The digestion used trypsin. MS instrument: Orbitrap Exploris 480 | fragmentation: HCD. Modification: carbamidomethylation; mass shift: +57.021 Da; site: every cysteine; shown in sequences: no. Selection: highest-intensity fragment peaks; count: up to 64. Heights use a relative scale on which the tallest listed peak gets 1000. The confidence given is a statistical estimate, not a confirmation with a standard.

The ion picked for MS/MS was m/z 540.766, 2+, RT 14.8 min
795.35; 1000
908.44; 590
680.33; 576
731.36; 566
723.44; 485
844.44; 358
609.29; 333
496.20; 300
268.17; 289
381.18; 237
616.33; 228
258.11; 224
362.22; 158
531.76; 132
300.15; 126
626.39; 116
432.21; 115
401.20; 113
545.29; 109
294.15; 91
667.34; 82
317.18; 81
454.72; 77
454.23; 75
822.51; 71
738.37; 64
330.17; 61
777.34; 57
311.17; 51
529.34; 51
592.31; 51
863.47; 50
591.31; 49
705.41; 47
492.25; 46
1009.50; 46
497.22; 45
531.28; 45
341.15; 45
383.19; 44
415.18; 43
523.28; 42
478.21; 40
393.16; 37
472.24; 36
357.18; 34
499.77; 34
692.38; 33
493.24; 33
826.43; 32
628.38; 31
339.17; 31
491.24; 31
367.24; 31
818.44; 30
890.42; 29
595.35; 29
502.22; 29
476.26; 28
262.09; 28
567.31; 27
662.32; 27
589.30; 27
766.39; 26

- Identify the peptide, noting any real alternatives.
  ATLDALDSM[Oxidation]K (secure, 99%)

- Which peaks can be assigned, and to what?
  * 795.35 = y7
* 908.44 = y8
* 680.33 = y6
* 731.36 = y7-CH4SO
* 844.44 = y8-CH4SO
* 609.29 = y5
* 496.20 = y4
* 268.17 = b3-H2O
* 381.18 = y3
* 616.33 = y6-CH4SO
* 531.76 = prec-H2O²⁺
* 300.15 = internal LDA
* 432.21 = y4-CH4SO
* 401.20 = b4
* 545.29 = y5-CH4SO
* 294.15 = y2
* 317.18 = y3-CH4SO
* 454.72 = y8²⁺
* 454.23 = b5-H2O
* 330.17 = internal TLD
* 777.34 = y7-H2O
* 383.19 = b4-H2O
* 415.18 = internal DALD
* 472.24 = b5
* 890.42 = y8-H2O
* 567.31 = b6-H2O
* 662.32 = y6-H2O
Likely co-fragmented peptide: EQVPPPLTAK (2+, m/z 540.31): b2 258.11, b3 357.18, y5 529.34, y6 626.39, y7 723.44, y8 822.51